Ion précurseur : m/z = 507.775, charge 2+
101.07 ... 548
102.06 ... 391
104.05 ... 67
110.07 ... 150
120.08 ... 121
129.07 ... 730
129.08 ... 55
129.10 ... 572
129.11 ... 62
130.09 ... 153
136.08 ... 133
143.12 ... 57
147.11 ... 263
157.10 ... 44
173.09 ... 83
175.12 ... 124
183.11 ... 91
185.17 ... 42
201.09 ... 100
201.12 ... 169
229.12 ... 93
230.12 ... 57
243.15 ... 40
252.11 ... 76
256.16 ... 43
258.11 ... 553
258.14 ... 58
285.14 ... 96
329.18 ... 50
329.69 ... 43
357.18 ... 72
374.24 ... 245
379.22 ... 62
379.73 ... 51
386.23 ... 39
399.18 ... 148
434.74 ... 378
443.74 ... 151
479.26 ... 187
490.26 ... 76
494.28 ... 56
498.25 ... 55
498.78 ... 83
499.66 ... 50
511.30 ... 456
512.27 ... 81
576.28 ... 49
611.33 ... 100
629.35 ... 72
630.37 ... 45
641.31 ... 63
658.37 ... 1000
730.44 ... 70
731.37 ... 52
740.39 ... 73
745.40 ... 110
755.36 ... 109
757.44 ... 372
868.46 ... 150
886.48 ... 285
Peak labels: 147.11 -> y1, 374.24 -> y3, 511.30 -> y4, 256.16 -> y4^2+, 658.37 -> y5, 329.69 -> y5^2+, 757.44 -> y6, 379.22 -> y6^2+, 886.48 -> y7, 443.74 -> y7^2+, 479.26 -> y8^2+, 129.07 -> b2, 258.11 -> b3, 357.18 -> b4, 641.31 -> b6, 755.36 -> b7, 129.10 -> y1-H2O, 130.09 -> y1-NH3, 494.28 -> y4-NH3, 868.46 -> y7-H2O, 434.74 -> y7-H2O^2+, 101.07 -> a2, 230.12 -> a3, 329.18 -> a4, 498.78 -> precursor-H2O^2+, 173.09 -> internal-AE-CO, 201.09 -> internal-AE, 201.12 -> internal-EV-CO, 229.12 -> internal-EV, 252.11 -> internal-HN, 285.14 -> internal-FH, 399.18 -> internal-FHN, 498.25 -> internal-VFHN, 512.27 -> internal-FHNL, 102.06 -> Imm-E, 110.07 -> Imm-H, 120.08 -> Imm-F
Putative peptide: GAEVFHNLK, high
Elemental formula: C46H71N13O13; Backbone bonds with an ion: 8 of 8; Neutral mass: 1013.535 Da

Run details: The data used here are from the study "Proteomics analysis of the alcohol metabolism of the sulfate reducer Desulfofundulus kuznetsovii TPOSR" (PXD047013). The sample material stems from Desulfofundulus sp. TPOSR. Proteolysis: trypsin. The instrument in this experiment was Orbitrap Exploris 480; ions were fragmented by HCD.